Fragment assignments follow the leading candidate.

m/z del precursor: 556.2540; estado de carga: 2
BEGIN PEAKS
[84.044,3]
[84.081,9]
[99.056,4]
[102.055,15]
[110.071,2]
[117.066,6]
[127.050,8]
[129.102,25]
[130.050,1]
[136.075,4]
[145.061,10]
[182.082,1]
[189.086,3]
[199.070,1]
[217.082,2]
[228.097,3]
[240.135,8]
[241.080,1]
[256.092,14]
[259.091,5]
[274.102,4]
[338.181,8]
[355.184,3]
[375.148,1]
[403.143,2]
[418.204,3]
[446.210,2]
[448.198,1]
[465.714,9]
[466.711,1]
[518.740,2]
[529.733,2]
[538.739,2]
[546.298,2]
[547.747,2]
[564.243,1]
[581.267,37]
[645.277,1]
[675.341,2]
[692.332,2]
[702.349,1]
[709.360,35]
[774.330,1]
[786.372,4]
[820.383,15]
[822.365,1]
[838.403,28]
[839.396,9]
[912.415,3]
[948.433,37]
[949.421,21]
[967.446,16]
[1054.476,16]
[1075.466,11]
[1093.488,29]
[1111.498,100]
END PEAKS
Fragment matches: y1 (182.08), y2 (338.18), y4 (581.27), y5 (709.36), y5^2+ (355.18), y6 (838.40), y7 (967.45), y8 (1054.48), b2 (145.06), b3 (274.10), b4 (403.14), b6 (645.28), b7 (774.33), b8^2+ (465.71), y4-17 (564.24), y5-17 (692.33), y6-18 (820.38), y8-18^2+ (518.74), b2-18 (127.05), b3-18 (256.09), b8-18 (912.42), a2 (117.07), a4 (375.15), prec (1111.50), int. SE-28 (189.09), int. SE-18 (199.07), int. SE (217.08), int. EE-18 (241.08), int. EE (259.09), E-18 immonium (84.04), K-17 immonium (84.08), E immonium (102.06), Y immonium (136.08)
Leading candidate: GSEEKNERY
Confidence: 99%
Other contenders: none in contention
Mass error: -0.6 ppm | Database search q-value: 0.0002 | Protein: Rho guanine nucleotide exchange factor 7 (ARHGEF7, Q14155) | Location: 492-500 | Protein's organism: Homo sapiens | Measured neutral mass: 1110.493 Da | Residues whose order the peaks leave open: none

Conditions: Derived from Homo sapiens. Conditions of this sample: extract: MHC class I immunoprecipitated peptides. Measurement was carried out with no protease digestion. MS/MS acquired on orbitrap.